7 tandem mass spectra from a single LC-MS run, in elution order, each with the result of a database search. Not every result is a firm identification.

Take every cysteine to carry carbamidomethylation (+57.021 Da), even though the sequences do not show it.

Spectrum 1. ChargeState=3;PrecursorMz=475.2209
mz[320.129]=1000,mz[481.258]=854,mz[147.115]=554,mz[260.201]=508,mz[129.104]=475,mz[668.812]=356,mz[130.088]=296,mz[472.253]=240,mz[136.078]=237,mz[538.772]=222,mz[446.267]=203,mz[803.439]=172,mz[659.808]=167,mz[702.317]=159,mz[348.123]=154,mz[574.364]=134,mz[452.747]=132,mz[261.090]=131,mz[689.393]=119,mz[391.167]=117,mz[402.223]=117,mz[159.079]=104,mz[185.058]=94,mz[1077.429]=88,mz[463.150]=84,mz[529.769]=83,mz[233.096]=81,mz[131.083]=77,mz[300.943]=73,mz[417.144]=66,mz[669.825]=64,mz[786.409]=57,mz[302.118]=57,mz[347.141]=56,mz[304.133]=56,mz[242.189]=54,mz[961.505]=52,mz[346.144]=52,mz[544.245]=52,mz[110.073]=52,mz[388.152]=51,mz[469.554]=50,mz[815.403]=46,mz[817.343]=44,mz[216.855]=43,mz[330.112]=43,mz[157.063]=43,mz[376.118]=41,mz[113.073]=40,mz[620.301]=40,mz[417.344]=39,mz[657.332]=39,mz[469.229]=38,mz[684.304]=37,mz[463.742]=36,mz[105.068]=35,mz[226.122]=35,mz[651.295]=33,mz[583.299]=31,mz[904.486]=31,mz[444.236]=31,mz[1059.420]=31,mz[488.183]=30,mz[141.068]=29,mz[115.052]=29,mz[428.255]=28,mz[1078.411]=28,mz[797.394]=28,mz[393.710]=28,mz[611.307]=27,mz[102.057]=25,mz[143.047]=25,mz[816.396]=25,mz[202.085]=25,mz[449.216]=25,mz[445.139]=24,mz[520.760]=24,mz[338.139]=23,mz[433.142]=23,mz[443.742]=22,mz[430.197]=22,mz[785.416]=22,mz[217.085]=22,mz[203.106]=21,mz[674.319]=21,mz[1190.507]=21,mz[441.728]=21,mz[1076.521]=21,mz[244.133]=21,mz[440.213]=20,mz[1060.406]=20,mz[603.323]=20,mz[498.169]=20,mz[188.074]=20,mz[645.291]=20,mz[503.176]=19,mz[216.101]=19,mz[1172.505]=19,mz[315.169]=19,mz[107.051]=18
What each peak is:
147.115,y1 +K
260.201,y2 +I
446.267,y4 +GE
574.364,y5 +K
689.393,y6 +D
803.439,y7 +N
402.223,y7^2
904.486,y8 +T
452.747,y8^2
961.505,y9 +G
481.258,y9^2
538.772,y10^2 +D
620.301,y11^2 +Y
668.812,y12^2 +N[Ammonia-loss]
185.058,b2 +SN[Ammonia-loss]
348.123,b3 +Y
463.150,b4 +D
129.104,y1-H2O
130.088,y1-NH3
242.189,y2-H2O
428.255,y4-H2O
786.409,y7-NH3
393.710,y7-NH3^2
443.742,y8-H2O^2
444.236,y8-NH3^2
472.253,y9-H2O^2
529.769,y10-H2O^2
659.808,y12-H2O^2
330.112,b3-H2O
445.139,b4-H2O
157.063,a2
320.129,a3
131.083,GT-CO internal
141.068,GT-H2O internal
159.079,GT internal
216.101,TN internal
233.096,N[Ammonia-loss]Y-CO internal
244.133,DK internal
261.090,N[Ammonia-loss]Y internal
315.169,KGE internal
376.118,N[Ammonia-loss]YD internal
388.152,DGTN internal
430.197,DKGE internal
433.142,N[Ammonia-loss]YDG internal
102.057,Imm-E
136.078,Imm-Y
Likeliest peptide: SN[Ammonia-loss]YDGTNDKGEIK
Confidence: leaning, 75%
Not ruled out: none

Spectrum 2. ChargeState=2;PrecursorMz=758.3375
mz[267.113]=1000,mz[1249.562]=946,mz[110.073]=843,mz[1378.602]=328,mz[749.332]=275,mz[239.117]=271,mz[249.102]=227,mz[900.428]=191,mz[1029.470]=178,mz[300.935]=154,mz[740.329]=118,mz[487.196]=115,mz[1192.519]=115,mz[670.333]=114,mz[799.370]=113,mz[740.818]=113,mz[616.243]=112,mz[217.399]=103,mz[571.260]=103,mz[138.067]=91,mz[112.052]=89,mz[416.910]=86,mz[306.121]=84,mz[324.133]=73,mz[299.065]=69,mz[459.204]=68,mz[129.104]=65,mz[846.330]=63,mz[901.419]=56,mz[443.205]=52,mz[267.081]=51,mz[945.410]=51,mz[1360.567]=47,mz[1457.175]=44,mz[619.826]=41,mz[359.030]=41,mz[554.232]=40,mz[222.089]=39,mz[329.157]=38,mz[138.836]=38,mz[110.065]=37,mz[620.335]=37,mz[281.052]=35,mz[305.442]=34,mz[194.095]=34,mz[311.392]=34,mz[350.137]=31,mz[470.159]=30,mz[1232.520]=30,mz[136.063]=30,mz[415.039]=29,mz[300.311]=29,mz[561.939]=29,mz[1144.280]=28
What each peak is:
329.157,y3 +N[Ammonia-loss]GR
443.205,y4 +N
571.260,y5 +Q
670.333,y6 +V
799.370,y7 +E
900.428,y8 +T
1029.470,y9 +E
1192.519,y10 +Y
1249.562,y11 +G
1378.602,y12 +E
267.113,b2 +HE
324.133,b3 +G
487.196,b4 +Y
616.243,b5 +E
846.330,b7 +TE
945.410,b8 +V
554.232,y5-NH3
1232.520,y11-NH3
1360.567,y12-H2O
249.102,b2-H2O
306.121,b3-H2O
350.137,b6-H2O^2
239.117,a2
459.204,a4
749.332,parent-H2O^2
110.073,Imm-H
Likeliest peptide: HEGYETEVQNN[Ammonia-loss]GR
Confidence: tentative, 45%
Not ruled out: HEGYETEVQN[Ammonia-loss]NGR (doubtful, 25%)

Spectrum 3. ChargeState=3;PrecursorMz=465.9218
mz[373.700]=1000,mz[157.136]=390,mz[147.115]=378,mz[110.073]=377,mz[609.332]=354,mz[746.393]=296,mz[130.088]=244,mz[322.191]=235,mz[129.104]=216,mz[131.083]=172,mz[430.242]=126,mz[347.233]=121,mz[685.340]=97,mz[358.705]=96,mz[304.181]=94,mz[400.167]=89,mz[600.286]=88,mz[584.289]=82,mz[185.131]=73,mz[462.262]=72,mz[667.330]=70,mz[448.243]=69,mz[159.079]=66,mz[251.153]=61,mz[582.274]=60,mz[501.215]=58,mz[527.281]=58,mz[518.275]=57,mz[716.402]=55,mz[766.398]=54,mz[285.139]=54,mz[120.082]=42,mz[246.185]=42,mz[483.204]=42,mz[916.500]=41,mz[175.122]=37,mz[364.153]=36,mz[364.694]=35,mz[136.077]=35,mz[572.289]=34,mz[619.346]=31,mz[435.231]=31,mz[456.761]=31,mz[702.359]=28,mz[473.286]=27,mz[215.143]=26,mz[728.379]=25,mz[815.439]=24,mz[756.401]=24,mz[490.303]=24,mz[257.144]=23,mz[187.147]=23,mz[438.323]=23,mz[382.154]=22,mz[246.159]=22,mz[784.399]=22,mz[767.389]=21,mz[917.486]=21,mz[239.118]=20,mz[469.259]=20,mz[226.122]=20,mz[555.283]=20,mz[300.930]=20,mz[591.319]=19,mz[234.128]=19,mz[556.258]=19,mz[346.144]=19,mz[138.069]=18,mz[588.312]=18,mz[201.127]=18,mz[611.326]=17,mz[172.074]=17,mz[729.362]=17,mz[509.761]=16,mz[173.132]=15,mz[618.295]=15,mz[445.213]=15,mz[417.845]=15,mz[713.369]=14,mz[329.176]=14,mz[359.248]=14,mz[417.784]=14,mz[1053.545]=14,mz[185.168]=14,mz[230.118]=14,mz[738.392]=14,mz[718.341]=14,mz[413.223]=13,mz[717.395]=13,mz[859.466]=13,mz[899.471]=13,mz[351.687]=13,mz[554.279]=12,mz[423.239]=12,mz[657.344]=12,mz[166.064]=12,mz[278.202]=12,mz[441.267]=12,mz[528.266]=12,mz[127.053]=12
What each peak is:
175.122,y1 +R
246.159,y2 +A
359.248,y3 +L
473.286,y4 +N
588.312,y5 +D
702.359,y6 +N
351.687,y6^2
815.439,y7 +L
916.500,y8 +T
1053.545,y9 +H
527.281,y9^2
619.346,y11^2 +AI
159.079,b2 +SA
230.118,b3 +A
611.326,b12^2
685.340,y6-NH3
899.471,y8-NH3
518.275,y9-H2O^2
131.083,a2
110.073,Imm-H
Likeliest peptide: SAAIHTLNDNLAR
Confidence: fairly confident, 95%
Not ruled out: none

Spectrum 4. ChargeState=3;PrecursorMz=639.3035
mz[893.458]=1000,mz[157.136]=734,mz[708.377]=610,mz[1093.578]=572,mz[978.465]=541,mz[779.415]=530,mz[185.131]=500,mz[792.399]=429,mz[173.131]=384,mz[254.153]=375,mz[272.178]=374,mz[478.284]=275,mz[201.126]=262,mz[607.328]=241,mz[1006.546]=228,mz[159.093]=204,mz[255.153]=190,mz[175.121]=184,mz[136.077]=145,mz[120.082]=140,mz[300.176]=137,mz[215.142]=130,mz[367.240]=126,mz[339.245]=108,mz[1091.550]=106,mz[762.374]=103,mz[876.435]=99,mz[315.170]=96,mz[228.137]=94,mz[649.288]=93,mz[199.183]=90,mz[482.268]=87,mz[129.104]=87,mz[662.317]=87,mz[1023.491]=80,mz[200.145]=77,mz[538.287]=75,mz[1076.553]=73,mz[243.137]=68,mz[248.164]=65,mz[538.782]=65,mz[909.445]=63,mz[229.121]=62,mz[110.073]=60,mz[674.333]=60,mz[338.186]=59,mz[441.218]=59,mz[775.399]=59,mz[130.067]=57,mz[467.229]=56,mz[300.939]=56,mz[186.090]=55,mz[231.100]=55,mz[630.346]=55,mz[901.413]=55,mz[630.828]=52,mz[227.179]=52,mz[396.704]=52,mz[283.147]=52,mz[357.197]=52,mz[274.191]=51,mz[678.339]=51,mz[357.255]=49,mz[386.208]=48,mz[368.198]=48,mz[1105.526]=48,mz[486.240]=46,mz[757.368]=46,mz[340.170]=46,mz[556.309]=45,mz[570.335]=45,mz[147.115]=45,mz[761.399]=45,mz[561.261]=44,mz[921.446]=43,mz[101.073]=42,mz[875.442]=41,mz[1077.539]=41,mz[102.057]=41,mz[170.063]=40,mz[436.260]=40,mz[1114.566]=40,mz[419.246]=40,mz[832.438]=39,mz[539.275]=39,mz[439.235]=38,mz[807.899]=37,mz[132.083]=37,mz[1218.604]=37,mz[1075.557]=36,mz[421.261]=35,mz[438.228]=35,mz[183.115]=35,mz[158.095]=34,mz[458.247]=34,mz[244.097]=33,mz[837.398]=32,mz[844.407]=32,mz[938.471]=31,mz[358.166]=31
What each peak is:
175.121,y1 +R
272.178,y2 +P
419.246,y3 +F
556.309,y4 +H
1105.526,y9
1218.604,y10 +L
678.339,y11^2 +H
901.413,y15^2
229.121,b2 +ID
358.166,b3 +E
158.095,y1-NH3
255.153,y2-NH3
539.275,y4-NH3
201.126,a2
102.057,Imm-E
110.073,Imm-H
120.082,Imm-F
Likeliest peptide: IDEMAHLGEDTFHFPR with an M+1 precursor
Confidence: leaning, 80%
Not ruled out: none

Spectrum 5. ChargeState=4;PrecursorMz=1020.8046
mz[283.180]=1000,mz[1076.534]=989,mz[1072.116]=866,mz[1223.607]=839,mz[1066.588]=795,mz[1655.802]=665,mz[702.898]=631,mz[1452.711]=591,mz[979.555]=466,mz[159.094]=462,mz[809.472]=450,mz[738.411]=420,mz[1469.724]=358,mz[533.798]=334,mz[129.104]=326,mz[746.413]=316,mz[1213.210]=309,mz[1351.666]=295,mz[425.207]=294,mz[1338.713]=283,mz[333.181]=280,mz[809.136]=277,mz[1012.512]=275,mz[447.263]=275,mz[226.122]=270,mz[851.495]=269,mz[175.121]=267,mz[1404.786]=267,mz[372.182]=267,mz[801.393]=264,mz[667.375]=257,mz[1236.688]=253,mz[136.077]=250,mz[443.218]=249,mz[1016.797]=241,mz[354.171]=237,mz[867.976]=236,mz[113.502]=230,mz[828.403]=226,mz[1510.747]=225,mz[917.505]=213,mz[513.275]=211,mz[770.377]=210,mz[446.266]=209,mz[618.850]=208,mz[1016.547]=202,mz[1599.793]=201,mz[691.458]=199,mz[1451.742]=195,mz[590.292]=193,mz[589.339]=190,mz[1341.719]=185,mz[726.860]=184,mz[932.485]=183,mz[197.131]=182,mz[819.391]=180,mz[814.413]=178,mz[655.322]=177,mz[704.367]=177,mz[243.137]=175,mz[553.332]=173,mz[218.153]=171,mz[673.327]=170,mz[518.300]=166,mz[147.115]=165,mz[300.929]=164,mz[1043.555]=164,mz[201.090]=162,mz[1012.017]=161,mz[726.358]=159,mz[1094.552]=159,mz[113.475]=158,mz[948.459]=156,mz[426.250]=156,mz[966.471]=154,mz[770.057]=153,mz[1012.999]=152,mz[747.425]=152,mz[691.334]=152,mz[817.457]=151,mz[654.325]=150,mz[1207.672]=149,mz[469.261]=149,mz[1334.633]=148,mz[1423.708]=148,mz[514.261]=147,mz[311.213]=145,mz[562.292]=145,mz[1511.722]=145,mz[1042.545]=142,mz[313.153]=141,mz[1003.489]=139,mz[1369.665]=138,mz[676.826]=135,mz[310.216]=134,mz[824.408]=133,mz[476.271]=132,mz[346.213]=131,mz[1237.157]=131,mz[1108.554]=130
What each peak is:
175.121,y1 +R
553.332,y4 +HQI
667.375,y5 +N
738.411,y6 +A
851.495,y7 +L
426.250,y7^2
979.555,y9 +GA
1066.588,y10 +S
533.798,y10^2
1236.688,y12 +GI
618.850,y12^2
1404.786,y14 +PA
702.898,y14^2
746.413,y15^2 +S
867.976,y18^2 +GSV
917.505,y19^2 +V
1072.116,y22^2 +PVL
1213.210,y25^2 +PGK
809.136,y25^3
514.261,b5
814.413,b8 +GSR
1469.724,b14
1655.802,b15 +W
828.403,b15^2
1338.713,b26^2
676.826,b13-H2O^2
726.358,b14-H2O^2
819.391,b15-H2O^2
1237.157,b24-NH3^2
1016.547,parent-NH3^4
226.122,PAG internal
283.180,PGK internal
310.216,PVL internal
313.153,SPAG internal
469.261,WPGK internal
159.094,Imm-W
726.860,b14-H2O^2 M+1
809.472,y25^3 M+1
1016.797,parent-NH3^4 M+1
Likeliest peptide: N[Deamidated]AIDVGSRPWGESVWPGKPVLVGSVSPAGISGALANHQIR
Confidence: fairly confident, 85%
Not ruled out: none

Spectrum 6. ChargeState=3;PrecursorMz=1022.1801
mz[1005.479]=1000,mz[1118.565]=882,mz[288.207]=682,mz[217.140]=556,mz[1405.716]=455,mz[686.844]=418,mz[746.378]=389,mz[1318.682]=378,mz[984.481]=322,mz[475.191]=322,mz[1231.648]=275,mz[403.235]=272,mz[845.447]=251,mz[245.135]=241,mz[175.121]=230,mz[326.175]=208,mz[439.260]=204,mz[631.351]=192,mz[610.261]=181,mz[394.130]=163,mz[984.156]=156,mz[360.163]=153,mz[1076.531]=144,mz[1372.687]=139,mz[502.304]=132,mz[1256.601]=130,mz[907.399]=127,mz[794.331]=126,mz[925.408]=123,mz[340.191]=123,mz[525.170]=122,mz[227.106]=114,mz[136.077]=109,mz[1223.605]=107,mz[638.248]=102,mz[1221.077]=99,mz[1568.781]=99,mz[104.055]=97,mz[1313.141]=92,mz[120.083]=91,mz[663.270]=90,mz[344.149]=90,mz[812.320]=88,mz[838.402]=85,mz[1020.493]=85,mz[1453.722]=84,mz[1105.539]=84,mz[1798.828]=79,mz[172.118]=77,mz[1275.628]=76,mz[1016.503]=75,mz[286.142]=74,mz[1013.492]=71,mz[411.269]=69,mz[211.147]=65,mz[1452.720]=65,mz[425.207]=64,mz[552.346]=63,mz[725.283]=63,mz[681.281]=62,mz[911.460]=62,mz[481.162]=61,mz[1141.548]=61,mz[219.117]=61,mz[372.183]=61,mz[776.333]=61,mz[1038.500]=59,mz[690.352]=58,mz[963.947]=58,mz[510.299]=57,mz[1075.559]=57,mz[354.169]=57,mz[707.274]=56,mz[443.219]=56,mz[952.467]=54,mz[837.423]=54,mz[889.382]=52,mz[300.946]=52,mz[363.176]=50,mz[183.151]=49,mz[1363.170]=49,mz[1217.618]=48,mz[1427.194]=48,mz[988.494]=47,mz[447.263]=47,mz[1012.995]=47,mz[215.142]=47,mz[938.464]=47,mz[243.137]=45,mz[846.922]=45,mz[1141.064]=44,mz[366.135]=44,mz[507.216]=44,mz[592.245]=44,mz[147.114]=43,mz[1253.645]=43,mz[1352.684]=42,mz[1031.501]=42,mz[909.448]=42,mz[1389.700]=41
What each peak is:
175.121,y1 +R
288.207,y2 +I
690.352,y6
837.423,y7 +F
1031.501,y9 +GH
1275.628,y11 +PF
1372.687,y12 +P
686.844,y12^2
963.947,y17^2
1020.493,y18^2 +L
1105.539,y20^2 +GL
1141.064,y21^2 +A
1221.077,y22^2 +C
1256.601,y23^2 +A
1313.141,y24^2 +L
1427.194,y26^2 +EV
984.156,y27^3 +P
211.147,b2 +IP
340.191,b3 +E
439.260,b4 +V
552.346,b5 +L
1013.492,y9-H2O
183.151,a2
326.175,PEV internal
510.299,PEVLA internal
104.055,Imm-M
120.083,Imm-F
Likeliest peptide: IPEVLACAGLLHDMGNPPFGHFGEESIR with an M+1 precursor
Confidence: confident, 99%
Not ruled out: none

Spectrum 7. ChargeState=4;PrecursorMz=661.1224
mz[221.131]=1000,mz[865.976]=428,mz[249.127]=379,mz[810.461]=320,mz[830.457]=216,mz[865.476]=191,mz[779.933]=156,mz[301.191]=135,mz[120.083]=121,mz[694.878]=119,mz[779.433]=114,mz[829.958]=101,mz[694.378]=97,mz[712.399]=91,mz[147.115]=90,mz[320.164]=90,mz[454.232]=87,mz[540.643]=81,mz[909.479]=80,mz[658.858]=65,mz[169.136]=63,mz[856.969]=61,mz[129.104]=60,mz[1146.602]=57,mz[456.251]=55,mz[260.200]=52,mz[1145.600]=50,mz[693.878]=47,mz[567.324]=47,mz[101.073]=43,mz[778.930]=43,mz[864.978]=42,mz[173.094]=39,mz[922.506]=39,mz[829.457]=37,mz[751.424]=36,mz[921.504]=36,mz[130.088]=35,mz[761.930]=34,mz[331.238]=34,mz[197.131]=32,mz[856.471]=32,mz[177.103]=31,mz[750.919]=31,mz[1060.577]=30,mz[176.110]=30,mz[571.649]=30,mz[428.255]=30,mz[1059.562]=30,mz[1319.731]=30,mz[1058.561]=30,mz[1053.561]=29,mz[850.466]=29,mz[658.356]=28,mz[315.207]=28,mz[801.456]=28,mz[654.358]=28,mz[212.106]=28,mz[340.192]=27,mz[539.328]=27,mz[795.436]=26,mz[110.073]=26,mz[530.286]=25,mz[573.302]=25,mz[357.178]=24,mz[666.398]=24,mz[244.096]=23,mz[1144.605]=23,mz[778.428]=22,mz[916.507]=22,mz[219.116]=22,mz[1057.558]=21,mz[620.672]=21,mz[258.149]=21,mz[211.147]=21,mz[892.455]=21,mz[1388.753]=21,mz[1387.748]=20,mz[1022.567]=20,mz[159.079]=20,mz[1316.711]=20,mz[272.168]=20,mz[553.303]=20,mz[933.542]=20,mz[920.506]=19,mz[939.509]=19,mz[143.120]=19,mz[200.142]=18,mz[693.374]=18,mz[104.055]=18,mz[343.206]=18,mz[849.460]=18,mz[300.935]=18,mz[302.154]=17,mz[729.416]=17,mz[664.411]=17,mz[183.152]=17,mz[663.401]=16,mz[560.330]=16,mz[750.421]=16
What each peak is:
147.115,y1 +K
301.191,y3 +PG
560.330,y5 +MK
916.507,y8 +NIE
1053.561,y9 +H
712.399,y13^2
761.930,y14^2 +V
810.461,y15^2 +P
540.643,y15^3
729.416,y20^3
456.251,b5
553.303,b6 +P
795.436,b8 +LE
909.479,b9 +N
1022.567,b10 +I
920.506,b18^2
130.088,y1-NH3
801.456,y15-H2O^2
892.455,b9-NH3
129.104,a2
428.255,a5
104.055,Imm-M
110.073,Imm-H
Likeliest peptide: VGN[Deamidated]ALPLENIPVGTVIHNIEMKPGK
Confidence: fairly confident, 95%
Not ruled out: none

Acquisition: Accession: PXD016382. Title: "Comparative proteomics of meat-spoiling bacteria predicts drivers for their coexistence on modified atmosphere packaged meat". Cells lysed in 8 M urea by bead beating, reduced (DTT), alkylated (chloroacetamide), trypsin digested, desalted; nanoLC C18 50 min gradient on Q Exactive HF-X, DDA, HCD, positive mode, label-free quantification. Sample details: material: bacterial cells; medium: meat simulation medium; time: exponential growth phase. The enzyme used for digestion was trypsin. MS/MS on Q Exactive HF-X, fragmentation by HCD.